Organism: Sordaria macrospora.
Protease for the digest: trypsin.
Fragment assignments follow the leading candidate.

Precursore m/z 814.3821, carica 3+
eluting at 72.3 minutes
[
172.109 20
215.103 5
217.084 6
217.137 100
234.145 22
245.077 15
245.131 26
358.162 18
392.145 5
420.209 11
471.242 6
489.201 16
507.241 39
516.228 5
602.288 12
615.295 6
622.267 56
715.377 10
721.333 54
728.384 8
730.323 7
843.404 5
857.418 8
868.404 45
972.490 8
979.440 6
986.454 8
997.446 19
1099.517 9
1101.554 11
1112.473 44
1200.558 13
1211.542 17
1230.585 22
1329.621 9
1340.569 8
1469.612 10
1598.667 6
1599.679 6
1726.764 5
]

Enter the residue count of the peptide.
Length: 21 residues.

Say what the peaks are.
217.137 → a2
622.267 → y6
721.333 → y7
868.404 → y8
1112.473 → y10
507.241 → y5
245.131 → b2
1230.585 → b10
234.145 → y2
997.446 → y9
358.162 → internal IED
1211.542 → y11
489.201 → b4
245.077 → internal ED
602.288 → b5
420.209 → y4
1101.554 → b9
1599.679 → y14 13C
979.440 → y9-H2O
471.242 → internal IEDL
1598.667 → y14
516.228 → internal KEEE
215.103 → internal VD
392.145 → internal DEF
1726.764 → y15

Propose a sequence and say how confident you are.
#1 MIEDLLKEEEVDEFVDSGESK: almost certain

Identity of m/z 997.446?
The peak at m/z 997.446 comes from y9, that is, the last 9 residues (EFVDSGESK), charge 1+.

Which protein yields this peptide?
Phosphoribulokinase/uridine kinase domain-containing protein (SMACR_05577, A0A8S8ZCX4), residues 224 to 244.

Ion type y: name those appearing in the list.
y2, y4, y5, y6, y7, y8, y9, y10, y11, y14 and y15.

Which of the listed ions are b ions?
b2, b4, b5, b9 and b10.